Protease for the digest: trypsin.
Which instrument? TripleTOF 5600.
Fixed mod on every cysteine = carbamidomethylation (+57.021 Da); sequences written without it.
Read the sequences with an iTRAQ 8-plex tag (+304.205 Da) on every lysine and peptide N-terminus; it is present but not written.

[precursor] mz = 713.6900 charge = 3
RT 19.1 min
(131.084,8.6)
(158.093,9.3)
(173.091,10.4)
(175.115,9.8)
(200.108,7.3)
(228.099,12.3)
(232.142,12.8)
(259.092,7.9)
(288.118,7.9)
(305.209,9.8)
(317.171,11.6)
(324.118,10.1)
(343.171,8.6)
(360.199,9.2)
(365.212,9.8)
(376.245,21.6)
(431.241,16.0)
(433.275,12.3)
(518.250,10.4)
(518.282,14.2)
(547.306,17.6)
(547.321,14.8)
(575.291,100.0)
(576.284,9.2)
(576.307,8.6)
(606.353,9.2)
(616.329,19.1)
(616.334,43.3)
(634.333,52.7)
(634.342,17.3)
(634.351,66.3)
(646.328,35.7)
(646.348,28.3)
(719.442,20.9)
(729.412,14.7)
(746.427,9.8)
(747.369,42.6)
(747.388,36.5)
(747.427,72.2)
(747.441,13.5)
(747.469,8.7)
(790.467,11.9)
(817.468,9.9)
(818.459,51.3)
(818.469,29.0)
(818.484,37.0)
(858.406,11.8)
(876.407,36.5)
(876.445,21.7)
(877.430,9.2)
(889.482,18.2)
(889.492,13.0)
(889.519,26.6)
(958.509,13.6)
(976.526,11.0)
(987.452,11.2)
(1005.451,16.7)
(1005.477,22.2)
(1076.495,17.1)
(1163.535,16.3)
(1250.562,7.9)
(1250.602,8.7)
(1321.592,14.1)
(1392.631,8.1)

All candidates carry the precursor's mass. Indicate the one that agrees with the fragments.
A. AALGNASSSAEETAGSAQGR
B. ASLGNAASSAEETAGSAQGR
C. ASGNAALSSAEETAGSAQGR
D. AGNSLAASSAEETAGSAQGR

Choose D, AGNSLAASSAEETAGSAQGR. Per candidate, the matched b and y ions number 14 for A, 18 for B, 15 for C and 21 for D.

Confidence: 99%
Ion assignments:
m/z 575.291: y6
m/z 747.427: b5
m/z 616.334: b4-H2O
m/z 747.369: y8
m/z 876.407: y9
m/z 646.328: y7
m/z 818.469: b6
m/z 376.245: b1
m/z 634.342: b4
m/z 1076.495: y11
m/z 1005.451: y10
m/z 1163.535: y12
m/z 431.241: y4
m/z 547.321: b3
m/z 729.412: b5-H2O
m/z 1321.592: y14
m/z 958.509: b8-H2O
m/z 889.492: b7
m/z 232.142: y2
m/z 433.275: b2
m/z 790.467: a6
m/z 858.406: y9-H2O
m/z 987.452: y10-H2O
m/z 976.526: b8
m/z 173.091: internal TA
m/z 305.209: cleaved tag
m/z 158.093: y1-NH3
m/z 360.199: y3
m/z 606.353: a4
m/z 343.171: y3-NH3
m/z 1392.631: y15
m/z 259.092: internal EE
m/z 288.118: internal SAE
m/z 1250.562: y13